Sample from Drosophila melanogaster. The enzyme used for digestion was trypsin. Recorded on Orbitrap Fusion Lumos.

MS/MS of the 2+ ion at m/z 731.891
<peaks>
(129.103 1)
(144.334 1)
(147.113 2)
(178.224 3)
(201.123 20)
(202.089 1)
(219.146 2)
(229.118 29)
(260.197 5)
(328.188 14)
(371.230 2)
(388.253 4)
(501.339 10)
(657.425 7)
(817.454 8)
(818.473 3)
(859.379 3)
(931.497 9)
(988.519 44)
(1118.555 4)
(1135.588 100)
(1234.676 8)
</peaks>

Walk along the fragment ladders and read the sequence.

The neutral mass calculated from the precursor m/z 731.891 and charge 2+ is 1461.767 Da.

y-ion ladder, read starting at the C-terminus, from H2O plus a proton (19.018):
y1 147.113: +128.095 = K
y2 260.197: +113.084 = L/I
y3 388.253: +128.056 = Q
y4 501.339: +113.086 = L/I
y ion 657.425: +156.086 = tentatively R, or G + V, order unknown
y ion 817.454: +160.029 = C(+57.02)
y ion 931.497: +114.043 = N
y ion 988.519: +57.022 = G
y ion 1135.588: +147.069 = F
y ion 1234.676: +99.088 = V
MH+ - last y ion: 228.10 = tentatively D + L/I, or E + V, or M + P, or N + N, order unknown

The b series goes from the N-terminus, and its starting value is a proton (1.007):
b2 229.118: +228.111 = tentatively D + L/I, or E + V, or M + P, order unknown
b3 328.188: +99.070 = V

Sequence with mass gaps: {228.111}VFGNC(cam){156.086}LQLK. Mass does not tell L from I, so L stands for either.

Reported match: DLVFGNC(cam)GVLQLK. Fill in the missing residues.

DL accounts for the 228.111 gap (calc. 228.111).
GV accounts for the 156.086 gap (calc. 156.090).
The peptide's calculated mass is 1461.765 Da.

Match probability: 99%
Marked peaks: y1-H2O (129.103) | y1 (147.113) | a2 (201.123) | b2 (229.118) | y2 (260.197) | b3 (328.188) | y3-NH3 (371.230) | y3 (388.253) | y4 (501.339) | y6 (657.425) | y7 (817.454) | y8 (931.497) | y9 (988.519) | y10-NH3 (1118.555) | y10 (1135.588) | y11 (1234.676)